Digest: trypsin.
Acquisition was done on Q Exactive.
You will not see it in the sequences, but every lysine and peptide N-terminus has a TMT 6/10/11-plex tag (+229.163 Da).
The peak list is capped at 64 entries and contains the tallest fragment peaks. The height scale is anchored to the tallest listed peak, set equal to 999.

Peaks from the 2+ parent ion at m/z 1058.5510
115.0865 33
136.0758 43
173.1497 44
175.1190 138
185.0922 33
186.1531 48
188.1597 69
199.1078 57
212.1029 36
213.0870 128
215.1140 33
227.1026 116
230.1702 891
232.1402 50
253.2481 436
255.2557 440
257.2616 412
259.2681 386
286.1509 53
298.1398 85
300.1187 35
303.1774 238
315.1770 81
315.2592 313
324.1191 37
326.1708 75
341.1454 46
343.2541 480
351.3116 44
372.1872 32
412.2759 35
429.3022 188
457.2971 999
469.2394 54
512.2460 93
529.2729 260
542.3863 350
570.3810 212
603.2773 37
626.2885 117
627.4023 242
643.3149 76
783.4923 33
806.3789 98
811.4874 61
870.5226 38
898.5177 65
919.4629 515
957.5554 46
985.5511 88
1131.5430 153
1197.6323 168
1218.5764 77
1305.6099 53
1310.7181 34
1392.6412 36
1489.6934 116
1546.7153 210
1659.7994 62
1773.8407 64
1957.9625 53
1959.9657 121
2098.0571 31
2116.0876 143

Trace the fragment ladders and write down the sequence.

The precursor appears at m/z 1058.5510 with charge 2+; its neutral mass is 2115.087 Da.

y ladder as read from the C-terminus, with water plus a proton (19.018) as the base:
y1 175.1190: +156.1012 = R
y2 232.1402: +57.0212 = G
y3 303.1774: +71.0372 = A
y5 529.2729: +226.0955 = a gap, perhaps E + P
y6 643.3149: +114.0420 = N
y7 806.3789: +163.0640 = Y
y8 919.4629: +113.0840 = L/I
y10 1131.5430: +212.0801 = a gap, perhaps D + P
y11 1218.5764: +87.0334 = S
y12 1305.6099: +87.0335 = S
y13 1392.6412: +87.0313 = S
y14 1489.6934: +97.0522 = P
y15 1546.7153: +57.0219 = G
y16 1659.7994: +113.0841 = L/I
y17 1773.8407: +114.0413 = N
From the last y ion to the whole peptide (MH+): 342.25 = L/I with the terminal +229.16

b series | from N-terminus | start H+ (1.007):
b1 343.2541: +342.2468 = L/I with the terminal +229.16
b2 457.2971: +114.0430 = N
b3 570.3810: +113.0839 = L/I
b4 627.4023: +57.0213 = G
b6 811.4874: +184.0851 = a gap, perhaps P + S
b7 898.5177: +87.0303 = S
b8 985.5511: +87.0334 = S
b10 1197.6323: +212.0812 = a gap, perhaps D + P
b11 1310.7181: +113.0858 = L/I

These steps get as far as LNLGPSSS<gap 212.0812>LYN<gap 226.0955>AGR, leaving the gaps open. Leu and Ile weigh the same, so both are written L.

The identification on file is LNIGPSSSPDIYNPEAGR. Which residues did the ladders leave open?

212.0812 = PD (calculated 212.080)
226.0955 = PE (calculated 226.095)
Calculated mass 2115.080 Da; observed 2115.087 Da.

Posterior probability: 0.99
Assigned peaks:
136.0758: imm Y
175.1190: y1
185.0922: PS internal
199.1078: PE-CO internal
212.1029: NP internal
213.0870: PD internal
215.1140: y2-NH3
227.1026: PE internal
230.1702: cleaved tag
232.1402: y2
286.1509: y3-NH3
298.1398: PEA internal
300.1187: SPD internal
303.1774: y3
315.2592: a1
326.1708: PDI internal
341.1454: NPE internal
343.2541: b1
429.3022: a2
457.2971: b2
512.2460: y5-NH3
529.2729: y5
542.3863: a3
570.3810: b3
603.2773: PDIYN internal
626.2885: y6-NH3
627.4023: b4
643.3149: y6
783.4923: a6
806.3789: y7
811.4874: b6
870.5226: a7
898.5177: b7
919.4629: y8
957.5554: a8
985.5511: b8
1131.5430: y10
1197.6323: b10
1218.5764: y11
1305.6099: y12
1310.7181: b11
1392.6412: y13
1489.6934: y14
1546.7153: y15
1659.7994: y16
1773.8407: y17
2116.0876: precursor